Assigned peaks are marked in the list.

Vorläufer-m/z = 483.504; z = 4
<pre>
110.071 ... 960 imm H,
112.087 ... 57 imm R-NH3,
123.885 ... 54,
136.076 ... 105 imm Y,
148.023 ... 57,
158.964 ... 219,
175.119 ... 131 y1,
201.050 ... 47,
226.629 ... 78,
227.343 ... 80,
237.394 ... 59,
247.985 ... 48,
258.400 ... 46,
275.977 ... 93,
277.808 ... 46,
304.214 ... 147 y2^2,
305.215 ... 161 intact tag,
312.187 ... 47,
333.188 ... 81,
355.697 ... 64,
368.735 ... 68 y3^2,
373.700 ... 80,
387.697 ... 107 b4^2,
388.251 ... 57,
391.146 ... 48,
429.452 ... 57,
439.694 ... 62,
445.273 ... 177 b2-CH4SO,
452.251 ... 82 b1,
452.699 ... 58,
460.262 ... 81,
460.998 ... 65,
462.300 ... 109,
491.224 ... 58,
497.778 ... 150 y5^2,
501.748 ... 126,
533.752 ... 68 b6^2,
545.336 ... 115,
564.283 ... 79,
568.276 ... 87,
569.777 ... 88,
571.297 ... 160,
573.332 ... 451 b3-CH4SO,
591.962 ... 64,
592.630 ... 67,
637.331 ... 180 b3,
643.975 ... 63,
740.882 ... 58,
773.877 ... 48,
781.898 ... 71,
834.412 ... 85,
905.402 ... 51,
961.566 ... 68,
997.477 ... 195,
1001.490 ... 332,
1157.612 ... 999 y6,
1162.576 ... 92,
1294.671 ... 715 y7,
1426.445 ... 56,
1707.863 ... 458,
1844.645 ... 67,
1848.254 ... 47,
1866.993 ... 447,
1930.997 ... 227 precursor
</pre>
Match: (tmtpro)-M(ox)GQHYEEEK(tmtpro)R (confidence 99%)
Mods: a TMTpro tag on the N-terminus, oxidation on M1 and a TMTpro tag on K9; Calculated monoisotopic mass: 1929.9864 Da; Share of listed intensity explained: 51%; Backbone bonds with an ion: 8 of 9; Source protein: Brain-enriched guanylate kinase-associated protein (Begain, O88881); Residues: 100-109

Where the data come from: Sampled organism(s): Rattus norvegicus. Sample conditions: material: hippocampus; time: aged (70 weeks old at start); tmt mix: ethanol gavage and water gavage rats; fraction: 21. Peptides were produced with trypsin as the protease. The instrument in this experiment was Q Exactive HF.